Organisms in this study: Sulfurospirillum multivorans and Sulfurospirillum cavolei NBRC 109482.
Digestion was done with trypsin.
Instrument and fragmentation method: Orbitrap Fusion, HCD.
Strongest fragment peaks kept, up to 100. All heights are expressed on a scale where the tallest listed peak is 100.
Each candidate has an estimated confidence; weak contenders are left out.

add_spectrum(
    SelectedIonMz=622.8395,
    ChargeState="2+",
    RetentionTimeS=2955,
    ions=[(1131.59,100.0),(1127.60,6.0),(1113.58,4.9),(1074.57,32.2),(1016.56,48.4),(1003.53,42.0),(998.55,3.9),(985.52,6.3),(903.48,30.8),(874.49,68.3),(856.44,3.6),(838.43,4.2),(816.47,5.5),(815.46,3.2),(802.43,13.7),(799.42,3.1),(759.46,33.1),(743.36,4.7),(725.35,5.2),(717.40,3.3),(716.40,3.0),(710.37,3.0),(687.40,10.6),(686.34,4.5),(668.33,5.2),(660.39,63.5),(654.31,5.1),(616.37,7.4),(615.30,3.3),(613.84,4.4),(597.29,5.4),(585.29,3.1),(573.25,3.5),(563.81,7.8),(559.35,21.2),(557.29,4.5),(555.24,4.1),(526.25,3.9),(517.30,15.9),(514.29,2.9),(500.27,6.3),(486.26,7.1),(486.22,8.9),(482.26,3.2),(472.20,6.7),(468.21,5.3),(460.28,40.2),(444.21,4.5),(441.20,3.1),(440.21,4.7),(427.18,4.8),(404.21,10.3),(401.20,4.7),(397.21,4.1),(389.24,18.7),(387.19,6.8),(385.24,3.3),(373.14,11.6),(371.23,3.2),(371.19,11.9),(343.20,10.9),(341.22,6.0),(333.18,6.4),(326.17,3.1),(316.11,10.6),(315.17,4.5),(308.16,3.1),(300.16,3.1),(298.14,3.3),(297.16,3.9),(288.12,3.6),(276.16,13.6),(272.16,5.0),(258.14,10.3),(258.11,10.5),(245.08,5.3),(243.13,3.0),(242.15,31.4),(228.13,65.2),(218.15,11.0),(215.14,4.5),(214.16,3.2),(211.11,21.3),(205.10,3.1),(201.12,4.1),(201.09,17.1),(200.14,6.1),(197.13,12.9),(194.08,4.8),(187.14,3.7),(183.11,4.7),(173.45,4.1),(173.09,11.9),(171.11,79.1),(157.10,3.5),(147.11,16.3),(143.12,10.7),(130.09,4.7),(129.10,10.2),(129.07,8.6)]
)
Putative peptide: IGAEDVTVALEK
Confidence: almost certain
Modifications: none | Formula: C54H93N13O20 | Share of listed intensity explained: 64% | Bonds covered: 11 of 11 | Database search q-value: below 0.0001 | Protein: Phosphomethylpyrimidine synthase (thiC, A0AA86DXF0) | Location: 593-604 | Observed mass: 1243.664 Da | Residues whose order the peaks leave open: none
Fragment annotation:
129.07  internal GA
129.10  y(1)-H2O
130.09  y(1)-NH3
143.12  a(2)
147.11  y(1)
171.11  b(2)
173.09  internal AE-CO
183.11  internal VT-H2O
201.09  internal AE
201.12  internal VT
214.16  a(3)
215.14  internal LE-CO
242.15  b(3)
243.13  internal LE
245.08  internal ED
258.11  internal GAE
258.14  y(2)-H2O
272.16  internal TVA
276.16  y(2)
316.11  internal AED
343.20  a(4)
371.19  b(4)
371.23  y(3)-H2O
373.14  internal GAED
385.24  internal TVAL
389.24  y(3)
460.28  y(4)
468.21  b(5)-H2O
486.22  b(5)
557.29  y(11)-H2O++
559.35  y(5)
585.29  b(6)
613.84  p-H2O++
660.39  y(6)
668.33  b(7)-H2O
686.34  b(7)
759.46  y(7)
838.43  b(9)-H2O
856.44  b(9)
874.49  y(8)
985.52  y(9)-H2O
1003.53  y(9)
1074.57  y(10)
1113.58  y(11)-H2O
1131.59  y(11)
Probably mixed in: VQLTDAVLADAK [z=2] - y(2) 218.15, b(2) 228.13, y(3) 333.18, b(3) 341.22, y(4) 404.21, y(5) 517.30, y(6) 616.37, y(7) 687.40, y(8) 802.43, y(9) 903.48, y(10) 1016.56